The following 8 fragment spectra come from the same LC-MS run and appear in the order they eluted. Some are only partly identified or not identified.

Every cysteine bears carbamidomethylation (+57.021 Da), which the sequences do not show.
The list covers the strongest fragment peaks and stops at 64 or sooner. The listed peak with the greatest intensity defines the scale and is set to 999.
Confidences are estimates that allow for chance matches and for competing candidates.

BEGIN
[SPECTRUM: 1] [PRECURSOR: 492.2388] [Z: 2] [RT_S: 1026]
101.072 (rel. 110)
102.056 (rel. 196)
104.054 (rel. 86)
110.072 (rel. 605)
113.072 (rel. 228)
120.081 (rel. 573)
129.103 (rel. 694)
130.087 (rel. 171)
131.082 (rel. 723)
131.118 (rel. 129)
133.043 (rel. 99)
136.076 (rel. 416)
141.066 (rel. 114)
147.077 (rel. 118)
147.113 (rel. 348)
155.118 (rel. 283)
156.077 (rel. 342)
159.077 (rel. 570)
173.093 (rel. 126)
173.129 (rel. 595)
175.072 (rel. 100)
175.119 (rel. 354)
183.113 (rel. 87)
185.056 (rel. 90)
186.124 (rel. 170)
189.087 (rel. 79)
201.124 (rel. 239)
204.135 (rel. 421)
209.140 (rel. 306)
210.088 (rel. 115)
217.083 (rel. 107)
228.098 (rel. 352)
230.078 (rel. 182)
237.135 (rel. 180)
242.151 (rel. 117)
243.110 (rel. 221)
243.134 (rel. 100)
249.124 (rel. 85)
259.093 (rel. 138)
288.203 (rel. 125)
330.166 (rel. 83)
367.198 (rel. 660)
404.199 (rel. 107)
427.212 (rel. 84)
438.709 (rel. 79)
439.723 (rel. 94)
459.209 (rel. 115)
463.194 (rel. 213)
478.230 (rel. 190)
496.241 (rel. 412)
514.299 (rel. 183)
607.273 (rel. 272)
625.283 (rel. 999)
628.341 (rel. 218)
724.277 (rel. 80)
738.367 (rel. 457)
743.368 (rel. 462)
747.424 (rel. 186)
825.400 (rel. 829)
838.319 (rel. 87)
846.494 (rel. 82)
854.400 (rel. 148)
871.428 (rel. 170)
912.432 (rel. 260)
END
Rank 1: ASSLEEYGK
Confidence: very strong
Mods: none | Precursor mass error: +2.3 ppm | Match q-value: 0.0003 | From protein: Glutamate carboxypeptidase 2-like (LOC116309041, A0A6P8J6K6) | Order not fixed by the main ion series: none
Peak assignments: 625.283 (y5); 825.400 (y7); 131.082 (a2); 129.103 (y1-H2O); 367.198 (y3); 173.129 (SL-CO internal); 159.077 (b2); 738.367 (y6); 204.135 (y2); 136.076 (imm Y); 496.241 (y4); 228.098 (b3-H2O); 147.113 (y1); 607.273 (y5-H2O); 912.432 (y8); 201.124 (SL internal); 102.056 (imm E); 478.230 (y4-H2O); 130.087 (y1-NH3); 186.124 (y2-H2O); 259.093 (EE internal); 147.077 (SS-CO internal); 459.209 (SLEE internal); 141.066 (b2-H2O); 404.199 (y7-H2O++); 243.134 (LE internal); 175.072 (SS internal); 183.113 (SL-H2O internal); 330.166 (SLE internal)

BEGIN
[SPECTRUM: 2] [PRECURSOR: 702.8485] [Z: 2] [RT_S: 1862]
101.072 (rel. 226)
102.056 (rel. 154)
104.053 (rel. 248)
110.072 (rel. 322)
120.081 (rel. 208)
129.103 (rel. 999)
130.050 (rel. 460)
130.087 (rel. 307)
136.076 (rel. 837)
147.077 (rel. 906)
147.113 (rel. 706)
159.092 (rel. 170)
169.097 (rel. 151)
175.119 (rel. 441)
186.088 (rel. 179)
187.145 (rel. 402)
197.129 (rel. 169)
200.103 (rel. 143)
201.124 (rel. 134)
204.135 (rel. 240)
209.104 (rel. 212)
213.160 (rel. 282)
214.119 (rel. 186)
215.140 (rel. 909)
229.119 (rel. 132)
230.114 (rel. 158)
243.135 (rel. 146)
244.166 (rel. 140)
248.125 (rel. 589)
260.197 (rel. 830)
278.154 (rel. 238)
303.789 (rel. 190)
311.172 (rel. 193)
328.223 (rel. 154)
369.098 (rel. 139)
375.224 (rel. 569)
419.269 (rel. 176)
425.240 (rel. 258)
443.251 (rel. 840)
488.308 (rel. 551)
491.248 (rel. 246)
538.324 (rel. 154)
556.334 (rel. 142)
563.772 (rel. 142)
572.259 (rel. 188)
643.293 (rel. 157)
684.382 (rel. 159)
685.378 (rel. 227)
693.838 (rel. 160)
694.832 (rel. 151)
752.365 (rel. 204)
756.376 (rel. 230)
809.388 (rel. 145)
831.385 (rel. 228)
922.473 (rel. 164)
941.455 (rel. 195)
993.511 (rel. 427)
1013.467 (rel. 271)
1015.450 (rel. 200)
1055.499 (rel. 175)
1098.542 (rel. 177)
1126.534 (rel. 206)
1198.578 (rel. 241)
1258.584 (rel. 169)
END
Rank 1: NRWDALNANAMK at M+1
Confidence: very strong
Mods: none | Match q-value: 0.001 | From protein: Nesprin-1-like (LOC116308019, A0A6P8J3K3) | Order not fixed by the main ion series: N1-D4, N7-A8
Peak assignments: 129.103 (y1-H2O); 147.113 (y1); 130.087 (y1-NH3); 104.053 (imm M); 278.154 (y2); 756.376 (b6); 1126.534 (b10); 941.455 (b8); 572.259 (b4); 1098.542 (a10); 1055.499 (b9); 159.092 (imm W); 693.838 (prec-NH3++); 643.293 (b5); 563.772 (b10++)

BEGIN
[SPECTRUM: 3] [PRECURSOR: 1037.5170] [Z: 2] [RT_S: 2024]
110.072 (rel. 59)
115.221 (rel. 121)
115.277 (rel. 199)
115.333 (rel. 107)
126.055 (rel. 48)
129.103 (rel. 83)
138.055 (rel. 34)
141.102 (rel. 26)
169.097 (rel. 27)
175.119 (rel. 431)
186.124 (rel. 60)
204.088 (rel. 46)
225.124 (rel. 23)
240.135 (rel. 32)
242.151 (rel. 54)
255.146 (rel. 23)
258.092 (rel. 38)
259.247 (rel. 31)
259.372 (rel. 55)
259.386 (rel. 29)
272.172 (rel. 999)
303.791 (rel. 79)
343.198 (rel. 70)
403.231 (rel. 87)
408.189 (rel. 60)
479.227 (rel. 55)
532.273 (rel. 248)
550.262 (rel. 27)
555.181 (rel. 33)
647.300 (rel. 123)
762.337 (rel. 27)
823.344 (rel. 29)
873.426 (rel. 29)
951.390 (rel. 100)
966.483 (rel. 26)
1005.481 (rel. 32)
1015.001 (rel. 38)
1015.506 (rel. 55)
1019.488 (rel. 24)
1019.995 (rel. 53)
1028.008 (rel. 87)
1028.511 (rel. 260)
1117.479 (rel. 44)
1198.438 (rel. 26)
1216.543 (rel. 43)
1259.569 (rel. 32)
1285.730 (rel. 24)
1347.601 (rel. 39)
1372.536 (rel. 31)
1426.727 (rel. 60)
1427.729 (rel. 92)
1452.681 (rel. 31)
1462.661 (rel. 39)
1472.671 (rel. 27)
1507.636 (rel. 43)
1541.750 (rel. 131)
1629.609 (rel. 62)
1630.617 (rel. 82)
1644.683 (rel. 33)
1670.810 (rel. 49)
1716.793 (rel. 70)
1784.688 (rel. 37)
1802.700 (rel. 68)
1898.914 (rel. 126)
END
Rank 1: IQTLQQQVSERDDEIDR at M+1
Confidence: strong
Mods: none | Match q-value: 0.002 | From protein: GRIP and coiled-coil domain-containing protein 2-like (LOC116301995, A0A6P8IJG5) | Order not fixed by the main ion series: I1-Q2, L4-R11, I15-D16
Peak assignments: 175.119 (y1); 1028.511 (prec-NH3++); 532.273 (y4); 1541.750 (b13); 1898.914 (b16); 647.300 (y5); 1427.729 (b12 M+1); 403.231 (y3); 1028.008 (prec-H2O++); 343.198 (b3); 1426.727 (b12); 242.151 (b2); 1670.810 (b14); 1117.479 (y9-NH3); 1216.543 (y10-NH3); 1472.671 (y12-NH3); 762.337 (y6); 225.124 (b2-NH3)

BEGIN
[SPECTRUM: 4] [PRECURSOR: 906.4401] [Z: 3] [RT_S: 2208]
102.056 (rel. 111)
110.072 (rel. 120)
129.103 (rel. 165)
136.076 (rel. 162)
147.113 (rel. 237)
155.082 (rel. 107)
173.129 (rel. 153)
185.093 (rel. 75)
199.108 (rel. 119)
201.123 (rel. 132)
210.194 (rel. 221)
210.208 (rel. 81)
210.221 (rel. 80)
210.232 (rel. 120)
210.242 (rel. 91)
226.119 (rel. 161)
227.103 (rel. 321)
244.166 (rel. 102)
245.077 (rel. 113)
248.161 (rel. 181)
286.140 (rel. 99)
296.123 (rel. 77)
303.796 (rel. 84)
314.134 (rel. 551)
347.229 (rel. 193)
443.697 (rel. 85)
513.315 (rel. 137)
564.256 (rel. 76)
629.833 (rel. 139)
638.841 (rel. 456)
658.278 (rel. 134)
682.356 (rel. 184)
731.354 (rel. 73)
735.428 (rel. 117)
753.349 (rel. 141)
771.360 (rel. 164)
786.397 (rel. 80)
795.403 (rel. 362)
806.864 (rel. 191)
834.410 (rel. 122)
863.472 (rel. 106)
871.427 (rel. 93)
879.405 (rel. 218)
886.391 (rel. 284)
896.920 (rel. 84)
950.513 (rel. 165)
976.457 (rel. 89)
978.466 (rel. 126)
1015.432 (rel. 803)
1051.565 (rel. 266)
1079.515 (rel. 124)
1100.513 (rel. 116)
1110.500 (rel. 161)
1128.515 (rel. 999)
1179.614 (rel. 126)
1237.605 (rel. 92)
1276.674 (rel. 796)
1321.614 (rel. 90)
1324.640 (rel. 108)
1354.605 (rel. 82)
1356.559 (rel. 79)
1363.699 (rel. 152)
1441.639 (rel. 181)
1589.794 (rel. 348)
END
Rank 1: unassigned

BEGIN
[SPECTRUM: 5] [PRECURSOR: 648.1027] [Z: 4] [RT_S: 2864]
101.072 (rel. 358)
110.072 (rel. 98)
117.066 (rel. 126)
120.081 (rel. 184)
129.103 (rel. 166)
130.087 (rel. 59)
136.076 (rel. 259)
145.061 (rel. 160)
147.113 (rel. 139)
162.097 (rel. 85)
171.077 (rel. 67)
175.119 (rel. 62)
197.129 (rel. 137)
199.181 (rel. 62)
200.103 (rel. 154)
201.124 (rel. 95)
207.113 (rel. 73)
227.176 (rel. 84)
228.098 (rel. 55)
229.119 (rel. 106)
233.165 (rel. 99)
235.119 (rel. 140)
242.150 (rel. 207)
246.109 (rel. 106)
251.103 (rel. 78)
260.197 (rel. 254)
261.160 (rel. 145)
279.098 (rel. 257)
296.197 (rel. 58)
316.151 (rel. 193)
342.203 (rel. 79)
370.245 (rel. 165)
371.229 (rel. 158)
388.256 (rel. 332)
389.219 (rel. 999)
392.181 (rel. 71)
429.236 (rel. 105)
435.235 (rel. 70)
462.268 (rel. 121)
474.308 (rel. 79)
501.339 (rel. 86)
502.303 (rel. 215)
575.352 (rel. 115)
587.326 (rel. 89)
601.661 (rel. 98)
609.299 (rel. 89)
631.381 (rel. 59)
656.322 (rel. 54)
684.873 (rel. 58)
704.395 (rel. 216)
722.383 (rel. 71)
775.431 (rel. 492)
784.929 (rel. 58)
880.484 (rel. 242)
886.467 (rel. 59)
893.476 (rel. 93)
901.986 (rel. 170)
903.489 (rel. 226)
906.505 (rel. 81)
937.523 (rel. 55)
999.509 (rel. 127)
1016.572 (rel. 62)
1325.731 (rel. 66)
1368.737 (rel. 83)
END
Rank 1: SGTSDIVLPYEVPHGKALLYNGQK at M+3
Confidence: strong
Mods: none | From protein: Cytolysin tenebrosin-B (P30834) | Order not fixed by the main ion series: S1-G2, S4-V12, P13-K16, A17-L18, Y20-Q23
Peak assignments: 101.072 (imm Q); 136.076 (imm Y); 704.395 (y13-NH3++); 129.103 (y1-H2O); 145.061 (b2); 147.113 (y1); 117.066 (a2); 246.109 (b3); 110.072 (imm H); 609.299 (y5); 906.505 (y8); 722.383 (y6); 1325.731 (y12); 130.087 (y1-NH3); 228.098 (b3-H2O)

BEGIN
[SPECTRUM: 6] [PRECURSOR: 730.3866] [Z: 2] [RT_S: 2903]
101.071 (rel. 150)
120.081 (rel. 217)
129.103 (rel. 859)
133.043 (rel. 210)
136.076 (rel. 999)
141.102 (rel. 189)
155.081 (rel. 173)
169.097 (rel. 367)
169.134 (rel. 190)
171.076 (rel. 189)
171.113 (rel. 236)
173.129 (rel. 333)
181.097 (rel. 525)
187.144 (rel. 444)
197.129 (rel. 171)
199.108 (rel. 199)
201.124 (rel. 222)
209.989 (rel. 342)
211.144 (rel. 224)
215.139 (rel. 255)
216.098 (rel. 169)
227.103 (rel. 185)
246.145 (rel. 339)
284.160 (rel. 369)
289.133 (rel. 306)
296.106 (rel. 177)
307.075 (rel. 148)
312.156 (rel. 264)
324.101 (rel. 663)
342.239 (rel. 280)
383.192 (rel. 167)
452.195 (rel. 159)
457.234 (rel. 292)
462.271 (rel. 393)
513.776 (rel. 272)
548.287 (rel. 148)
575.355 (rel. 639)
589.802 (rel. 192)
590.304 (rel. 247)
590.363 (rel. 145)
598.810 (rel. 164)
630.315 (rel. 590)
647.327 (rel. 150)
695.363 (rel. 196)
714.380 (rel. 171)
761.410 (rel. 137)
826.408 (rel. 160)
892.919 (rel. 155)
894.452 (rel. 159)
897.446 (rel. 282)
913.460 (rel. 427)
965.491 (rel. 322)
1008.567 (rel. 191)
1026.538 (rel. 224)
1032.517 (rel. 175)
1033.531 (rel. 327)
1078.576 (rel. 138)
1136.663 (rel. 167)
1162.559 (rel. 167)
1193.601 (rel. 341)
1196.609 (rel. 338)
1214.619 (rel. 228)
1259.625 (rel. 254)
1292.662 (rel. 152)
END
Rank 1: YCKPGPPLISTIGG
Confidence: moderate
Peak assignments: 136.076 (imm Y); 324.101 (b2); 575.355 (PGPPLI internal); 913.460 (b8); 462.271 (PGPPL internal); 246.145 (y3); 1196.609 (b11-H2O); 457.234 (b8++); 513.776 (b9++); 1214.619 (b11); 1026.538 (b9); 133.043 (imm C(cam)); 1008.567 (y11); 296.106 (a2); 1136.663 (y12); 598.810 (b11-H2O++); 452.195 (b3); 548.287 (b10-H2O++)

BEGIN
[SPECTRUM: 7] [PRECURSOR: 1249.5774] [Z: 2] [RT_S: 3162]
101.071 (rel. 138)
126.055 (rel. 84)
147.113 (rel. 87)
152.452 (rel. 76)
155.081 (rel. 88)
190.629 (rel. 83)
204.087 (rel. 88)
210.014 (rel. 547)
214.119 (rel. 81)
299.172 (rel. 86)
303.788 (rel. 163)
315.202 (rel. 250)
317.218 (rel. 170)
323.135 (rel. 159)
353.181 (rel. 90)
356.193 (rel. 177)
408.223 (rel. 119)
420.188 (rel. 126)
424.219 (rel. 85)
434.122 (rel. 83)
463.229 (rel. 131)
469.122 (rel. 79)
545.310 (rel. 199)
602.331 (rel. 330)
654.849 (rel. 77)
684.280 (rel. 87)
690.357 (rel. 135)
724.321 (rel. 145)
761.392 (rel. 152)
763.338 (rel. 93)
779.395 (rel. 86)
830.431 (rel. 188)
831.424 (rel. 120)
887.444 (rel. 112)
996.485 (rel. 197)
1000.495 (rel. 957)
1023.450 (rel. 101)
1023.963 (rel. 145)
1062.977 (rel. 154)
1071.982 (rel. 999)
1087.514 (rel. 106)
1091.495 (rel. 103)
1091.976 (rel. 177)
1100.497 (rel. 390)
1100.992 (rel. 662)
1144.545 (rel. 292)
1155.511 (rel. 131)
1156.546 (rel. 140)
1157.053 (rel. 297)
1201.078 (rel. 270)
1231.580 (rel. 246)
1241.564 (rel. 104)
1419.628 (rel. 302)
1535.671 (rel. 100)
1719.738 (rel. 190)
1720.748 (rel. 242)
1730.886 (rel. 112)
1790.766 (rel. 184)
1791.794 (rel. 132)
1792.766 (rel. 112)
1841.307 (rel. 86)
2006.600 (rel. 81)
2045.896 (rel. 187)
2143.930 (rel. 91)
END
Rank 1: GLQGPPGTAGQ(+0.98)NGMSGSP(+15.99)GPMGPMGLK
Confidence: strong
Mods: deamidation on Q11 and oxidation on P18 | Precursor mass error: +0.1 ppm | From protein: Complement C1q subcomponent subunit B-like isoform X1 (LOC116299674, A0A6P8IDG2) | Order not fixed by the main ion series: G1-Q3, P6-T8, G10-N12, G13-M14, P20-M21, P23-M24, G25-L26
Peak assignments: 1071.982 (y23++); 1000.495 (y10); 1100.992 (y24++ M+1); 1100.497 (y24++); 602.331 (y6); 1419.628 (y15); 1144.545 (y12); 1231.580 (y13); 1720.748 (y18 M+1); 545.310 (y5); 1719.738 (y18); 830.431 (y8); 2045.896 (y22); 1790.766 (y19); 356.193 (b4); 1091.976 (y24-NH3++); 317.218 (y3); 1062.977 (y23-H2O++); 761.392 (b9-H2O); 101.071 (imm Q); 690.357 (b8-H2O); 1155.511 (y25-H2O++); 887.444 (y9); 1087.514 (y11); 1091.495 (y24-H2O++); 1023.450 (y22++); 353.181 (PPGT internal); 155.081 (GP internal); 147.113 (y1); 299.172 (b3); 779.395 (b9); 424.219 (PPGTA internal)

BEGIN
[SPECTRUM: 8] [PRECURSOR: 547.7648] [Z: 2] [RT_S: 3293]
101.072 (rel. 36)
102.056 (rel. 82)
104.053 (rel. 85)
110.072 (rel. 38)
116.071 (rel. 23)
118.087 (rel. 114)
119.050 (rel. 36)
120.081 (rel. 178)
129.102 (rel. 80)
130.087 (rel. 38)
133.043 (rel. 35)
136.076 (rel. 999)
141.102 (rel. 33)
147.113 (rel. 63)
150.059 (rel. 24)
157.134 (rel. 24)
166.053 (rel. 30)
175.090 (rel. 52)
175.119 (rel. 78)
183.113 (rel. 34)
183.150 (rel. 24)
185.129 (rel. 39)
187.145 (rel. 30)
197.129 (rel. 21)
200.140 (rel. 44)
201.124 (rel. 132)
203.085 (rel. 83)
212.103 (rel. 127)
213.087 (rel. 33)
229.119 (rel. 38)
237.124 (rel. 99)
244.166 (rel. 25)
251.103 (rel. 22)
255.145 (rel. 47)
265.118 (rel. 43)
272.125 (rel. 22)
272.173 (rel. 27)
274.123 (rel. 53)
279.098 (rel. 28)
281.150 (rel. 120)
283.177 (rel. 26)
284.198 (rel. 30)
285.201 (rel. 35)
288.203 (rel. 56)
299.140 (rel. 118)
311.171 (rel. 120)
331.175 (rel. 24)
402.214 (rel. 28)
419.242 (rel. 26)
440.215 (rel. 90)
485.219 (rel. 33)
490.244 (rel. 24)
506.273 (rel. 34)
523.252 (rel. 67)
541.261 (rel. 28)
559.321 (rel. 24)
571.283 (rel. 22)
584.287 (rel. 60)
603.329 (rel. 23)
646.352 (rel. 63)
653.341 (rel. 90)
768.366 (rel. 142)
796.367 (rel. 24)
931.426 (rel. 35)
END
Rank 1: MAAPNVETYV
Confidence: strong
Mods: none | Precursor mass error: +3.3 ppm | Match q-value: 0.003 | From protein: Aminopeptidase W07G4.4 (LOC116302420, A0A6P8IMG4) | Order not fixed by the main ion series: M1-A2, P4-N5, E7-T8
Peak assignments: 136.076 (imm Y); 311.171 (PNV internal); 281.150 (y2); 118.087 (y1); 440.215 (PNVE internal); 104.053 (imm M); 203.085 (b2); 102.056 (imm E); 584.287 (b6); 274.123 (b3); 175.090 (a2); 485.219 (b5); 541.261 (PNVET internal); 796.367 (b8-H2O)

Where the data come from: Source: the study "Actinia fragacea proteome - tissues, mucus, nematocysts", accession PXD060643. The analysed material came from Actinia fragacea. The peptides result from digestion with trypsin. Spectra were acquired by HCD fragmentation; the instrument was Q Exactive HF.